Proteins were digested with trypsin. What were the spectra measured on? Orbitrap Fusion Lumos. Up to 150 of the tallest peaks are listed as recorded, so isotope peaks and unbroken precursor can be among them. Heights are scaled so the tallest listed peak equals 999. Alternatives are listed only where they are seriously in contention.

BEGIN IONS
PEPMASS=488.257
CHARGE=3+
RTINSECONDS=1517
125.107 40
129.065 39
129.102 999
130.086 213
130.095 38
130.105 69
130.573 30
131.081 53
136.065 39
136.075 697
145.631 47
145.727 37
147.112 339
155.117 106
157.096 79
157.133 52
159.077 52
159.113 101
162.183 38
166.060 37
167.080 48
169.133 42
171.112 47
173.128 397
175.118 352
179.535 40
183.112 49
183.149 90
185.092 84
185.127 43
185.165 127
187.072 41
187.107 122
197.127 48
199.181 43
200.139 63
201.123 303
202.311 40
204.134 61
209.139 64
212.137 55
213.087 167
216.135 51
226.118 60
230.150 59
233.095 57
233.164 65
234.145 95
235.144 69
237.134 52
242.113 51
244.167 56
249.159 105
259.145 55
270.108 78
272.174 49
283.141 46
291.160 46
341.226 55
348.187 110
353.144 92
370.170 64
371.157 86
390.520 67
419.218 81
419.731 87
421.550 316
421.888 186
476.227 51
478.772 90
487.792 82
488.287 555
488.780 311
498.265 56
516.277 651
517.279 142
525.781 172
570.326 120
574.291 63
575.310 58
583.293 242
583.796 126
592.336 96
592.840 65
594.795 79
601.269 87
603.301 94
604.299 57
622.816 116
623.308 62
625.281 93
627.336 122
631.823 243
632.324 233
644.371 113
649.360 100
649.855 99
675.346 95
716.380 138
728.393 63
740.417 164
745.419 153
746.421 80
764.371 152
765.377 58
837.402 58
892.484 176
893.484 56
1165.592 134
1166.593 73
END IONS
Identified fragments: 129.102 y1-H2O, 130.086 y1-NH3, 130.105 y1-H2O iso1, 147.112 y1, 173.128 a2, 183.112 b2-H2O, 201.123 b2, 216.135 y2-H2O, 234.145 y2, 270.108 PDG internal, 283.141 PAN internal, 348.187 y3, 370.170 PANS internal, 371.157 PDGT internal, 421.550 y12³⁺, 421.888 y12³⁺ iso1, 498.265 y5-H2O, 516.277 y5, 517.279 y5 iso1, 525.781 y10²⁺, 574.291 y11-H2O²⁺, 583.293 y11²⁺, 583.796 y11²⁺ iso1, 622.816 y12-H2O²⁺, 623.308 y12-NH3²⁺, 631.823 y12²⁺, 632.324 y12²⁺ iso1, 644.371 y6, 728.393 y7-NH3, 745.419 y7, 746.421 y7 iso1, 892.484 y8, 893.484 y8 iso1, 1165.592 y11, 1166.593 y11 iso1
Top candidate: LSPDGTFTKPANSK (99%)
Modified residues: none
Neutral mass: 1461.749 Da